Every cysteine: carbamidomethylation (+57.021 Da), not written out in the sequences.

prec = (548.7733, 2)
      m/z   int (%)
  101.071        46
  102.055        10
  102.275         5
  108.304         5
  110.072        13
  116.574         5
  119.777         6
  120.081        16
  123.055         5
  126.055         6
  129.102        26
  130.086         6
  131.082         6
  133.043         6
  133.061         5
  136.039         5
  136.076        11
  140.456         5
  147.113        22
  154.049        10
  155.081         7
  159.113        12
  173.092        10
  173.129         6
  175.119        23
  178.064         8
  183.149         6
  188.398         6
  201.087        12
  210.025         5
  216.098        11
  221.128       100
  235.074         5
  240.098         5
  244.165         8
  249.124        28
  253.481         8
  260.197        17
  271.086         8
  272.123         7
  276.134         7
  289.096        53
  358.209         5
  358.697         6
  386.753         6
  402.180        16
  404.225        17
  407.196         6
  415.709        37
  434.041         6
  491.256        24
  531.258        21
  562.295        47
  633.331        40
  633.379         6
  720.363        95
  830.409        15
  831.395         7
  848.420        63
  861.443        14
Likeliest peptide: TFQSAASSAAR
Confidence: firm
Modified residues: none; Molecular formula: C45H73N15O17; Error: +1.1 ppm; Share of listed intensity explained: 58%; Bond coverage: 7 of 10; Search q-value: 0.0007; Order not fixed by the main ion series: T1-F2, S8-A10
Interpreted peaks:
mz,ion
101.071,imm(Q)
120.081,imm(F)
175.119,y1
216.098,internal QS
221.128,a2
249.124,b2
276.134,internal FQ
404.225,y4
415.709,y9-H2O^2+
491.256,y5
562.295,y6
633.331,y7
720.363,y8
830.409,y9-H2O
831.395,y9-NH3
848.420,y9

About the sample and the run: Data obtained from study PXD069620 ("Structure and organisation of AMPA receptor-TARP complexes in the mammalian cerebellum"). Sample: Sus scrofa domesticus. Synaptosomes were solubilised in digitonin or LMNG, with optional anti-GluA2 pre-depletion, then GluA4 complexes were purified by nanobody. Eluates were reduced, alkylated and trypsin-digested, then desalted on stage tips. Nano-LC C18 Q Exactive Plus DDA top15; MaxQuant LFQ/iBAQ. The sample: material: cerebellar synaptosome AMPA receptor complexes; treatment: GluA4 nanobody (Nb74) pull-down. Digestion: trypsin. The measurements used Q Exactive Plus as the mass spectrometer and HCD for fragmentation.